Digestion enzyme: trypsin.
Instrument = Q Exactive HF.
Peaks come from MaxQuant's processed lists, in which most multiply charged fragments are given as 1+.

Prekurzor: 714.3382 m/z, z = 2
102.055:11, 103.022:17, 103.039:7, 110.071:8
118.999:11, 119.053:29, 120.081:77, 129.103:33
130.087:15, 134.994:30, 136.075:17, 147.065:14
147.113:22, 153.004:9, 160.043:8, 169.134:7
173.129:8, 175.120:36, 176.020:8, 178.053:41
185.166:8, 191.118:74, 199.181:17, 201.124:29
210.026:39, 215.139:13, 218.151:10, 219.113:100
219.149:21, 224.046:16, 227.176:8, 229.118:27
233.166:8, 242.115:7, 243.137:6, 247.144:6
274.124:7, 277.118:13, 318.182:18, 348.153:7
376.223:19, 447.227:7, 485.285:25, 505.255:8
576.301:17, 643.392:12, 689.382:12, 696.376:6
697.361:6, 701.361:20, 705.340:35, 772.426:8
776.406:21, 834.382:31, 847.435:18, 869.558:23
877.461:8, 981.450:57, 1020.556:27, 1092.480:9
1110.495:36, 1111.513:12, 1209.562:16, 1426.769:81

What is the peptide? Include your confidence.
AFVEFEEAESAAK
Reliability: 99%

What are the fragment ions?
  102.055 imm. E
  120.081 imm. F
  129.103 y1-H2O
  130.087 y1-NH3
  147.113 y1
  191.118 a2
  201.124 y2-NH3
  218.151 y2
  219.113 b2
  219.149 internal-FV-CO
  229.118 internal-VE
  247.144 internal-FV
  277.118 internal-EF
  318.182 b3
  376.223 y4
  447.227 b4
  505.255 y5
  576.301 y6
  705.340 y7
  834.382 y8
  981.450 y9
  1092.480 y10-H2O
  1110.495 y10
  1209.562 y11

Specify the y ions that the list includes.
y1, y2, y4, y5, y6, y7, y8, y9, y10 and y11.